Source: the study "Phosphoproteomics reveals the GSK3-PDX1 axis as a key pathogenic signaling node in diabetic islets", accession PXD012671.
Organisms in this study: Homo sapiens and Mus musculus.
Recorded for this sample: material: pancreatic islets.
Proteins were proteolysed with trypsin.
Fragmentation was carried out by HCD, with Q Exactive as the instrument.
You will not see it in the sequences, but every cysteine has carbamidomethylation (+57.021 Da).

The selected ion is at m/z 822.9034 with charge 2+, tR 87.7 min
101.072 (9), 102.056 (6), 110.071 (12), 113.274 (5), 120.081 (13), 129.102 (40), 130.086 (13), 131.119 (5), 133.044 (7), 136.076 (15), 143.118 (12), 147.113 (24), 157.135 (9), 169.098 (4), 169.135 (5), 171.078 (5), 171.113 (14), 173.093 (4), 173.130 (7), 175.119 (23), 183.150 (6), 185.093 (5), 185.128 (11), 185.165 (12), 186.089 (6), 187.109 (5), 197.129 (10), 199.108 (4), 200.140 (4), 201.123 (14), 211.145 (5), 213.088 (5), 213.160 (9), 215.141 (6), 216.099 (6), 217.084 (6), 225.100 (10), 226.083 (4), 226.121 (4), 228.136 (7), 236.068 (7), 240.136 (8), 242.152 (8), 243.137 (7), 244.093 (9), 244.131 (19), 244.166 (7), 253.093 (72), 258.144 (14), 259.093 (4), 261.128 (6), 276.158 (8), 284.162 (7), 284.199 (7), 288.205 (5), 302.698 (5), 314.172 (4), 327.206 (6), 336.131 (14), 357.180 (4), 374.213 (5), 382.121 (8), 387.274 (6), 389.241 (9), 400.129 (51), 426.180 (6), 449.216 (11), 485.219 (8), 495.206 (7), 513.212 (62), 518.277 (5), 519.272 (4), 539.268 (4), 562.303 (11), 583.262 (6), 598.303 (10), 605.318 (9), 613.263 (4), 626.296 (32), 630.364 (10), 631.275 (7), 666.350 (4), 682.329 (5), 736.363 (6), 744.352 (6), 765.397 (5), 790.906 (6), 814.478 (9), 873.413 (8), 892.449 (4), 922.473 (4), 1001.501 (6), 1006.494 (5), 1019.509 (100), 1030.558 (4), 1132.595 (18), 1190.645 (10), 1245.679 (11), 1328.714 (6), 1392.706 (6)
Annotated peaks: {"y1 +K": 147.11, "y2 +E": 276.16, "y3 +L": 389.24, "y4 +E": 518.28, "y5 +S": 605.32, "y6 +M": 736.36, "y8 +VS": 922.47, "y9 +P": 1019.51, "y10 +I": 1132.60, "y11 +L": 1245.68, "y12 +M(ox)": 1392.71, "y13++ +H": 765.40, "b2 +DH": 253.09, "b3 +M(ox)": 400.13, "b4 +L": 513.21, "b5 +I": 626.30, "y1-H2O": 129.10, "y1-NH3": 130.09, "y2-H2O": 258.14, "y9-H2O": 1001.50, "y12-CH4SO": 1328.71, "b3-CH4SO": 336.13, "b3-H2O": 382.12, "b4-CH4SO": 449.22, "b4-H2O": 495.21, "b5-CH4SO": 562.30, "a2": 225.10, "a4": 485.22, "a5": 598.30, "parent-CH4SO++": 790.91, "VS-H2O internal": 169.10, "PV-CO internal": 169.14, "IP-CO internal": 183.15, "VS internal": 187.11, "PV internal": 197.13, "IP internal": 211.15, "EL-CO internal": 215.14, "SE internal": 217.08, "EL internal": 243.14, "M(ox)L internal": 261.13, "PVS internal": 284.16, "M(ox)LI internal": 374.21, "PVSMSE internal": 631.28, "imm E": 102.06, "imm H": 110.07}
Best candidate: DHM(ox)LIPVSMSELEK
Probability: 99%
Competing matches: none close
Modified residues: oxidation on M3
Elemental formula: C70H117N17O24S2
Explained intensity: 63%
Cleavages seen: 12 of 13
Source protein: N(G),N(G)-dimethylarginine dimethylaminohydrolase 1 (DDAH1, O94760)
Position in protein: 254-267
Species: Homo sapiens
Measured neutral mass: 1643.792 Da
Order not shown by the fragments: V7-S8